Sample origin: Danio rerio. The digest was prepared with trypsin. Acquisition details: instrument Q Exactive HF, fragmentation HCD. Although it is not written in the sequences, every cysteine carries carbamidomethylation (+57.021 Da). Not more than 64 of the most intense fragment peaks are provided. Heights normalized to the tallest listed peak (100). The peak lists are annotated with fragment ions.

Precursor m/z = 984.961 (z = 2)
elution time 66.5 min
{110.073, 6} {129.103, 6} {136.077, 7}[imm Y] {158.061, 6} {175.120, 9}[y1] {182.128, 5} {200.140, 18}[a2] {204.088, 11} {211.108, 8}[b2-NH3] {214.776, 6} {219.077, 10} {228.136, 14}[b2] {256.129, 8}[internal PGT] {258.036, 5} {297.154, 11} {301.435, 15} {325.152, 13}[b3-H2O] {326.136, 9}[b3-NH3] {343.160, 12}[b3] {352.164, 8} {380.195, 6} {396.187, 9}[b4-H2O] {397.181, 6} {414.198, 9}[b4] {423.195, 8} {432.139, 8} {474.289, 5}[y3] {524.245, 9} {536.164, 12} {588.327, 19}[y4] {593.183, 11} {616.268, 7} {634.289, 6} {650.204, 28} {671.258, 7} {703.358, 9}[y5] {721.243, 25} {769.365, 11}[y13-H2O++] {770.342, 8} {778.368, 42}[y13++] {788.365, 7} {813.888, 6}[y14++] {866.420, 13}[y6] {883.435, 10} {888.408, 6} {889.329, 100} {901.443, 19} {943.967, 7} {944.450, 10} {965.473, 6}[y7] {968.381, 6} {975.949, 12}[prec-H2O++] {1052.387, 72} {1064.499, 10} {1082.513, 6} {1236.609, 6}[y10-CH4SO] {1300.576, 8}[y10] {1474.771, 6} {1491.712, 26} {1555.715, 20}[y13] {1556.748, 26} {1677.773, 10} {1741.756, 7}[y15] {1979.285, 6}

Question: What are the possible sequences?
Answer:
#1 QVDAPGTTM(ox)SVYDNWIR, probability 0.99

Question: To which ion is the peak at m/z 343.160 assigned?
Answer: Ion b3 is the peak at m/z 343.160: the first 3 residues (QVD), charge 1+.

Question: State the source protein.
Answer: Aminopeptidase NAALADL1 (naaladl1, A2BGQ8), residues 475 to 491.

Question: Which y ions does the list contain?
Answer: y1, y3, y4, y5, y6, y7, y10, y13, y14 and y15.

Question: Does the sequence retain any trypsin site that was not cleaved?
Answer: There are none.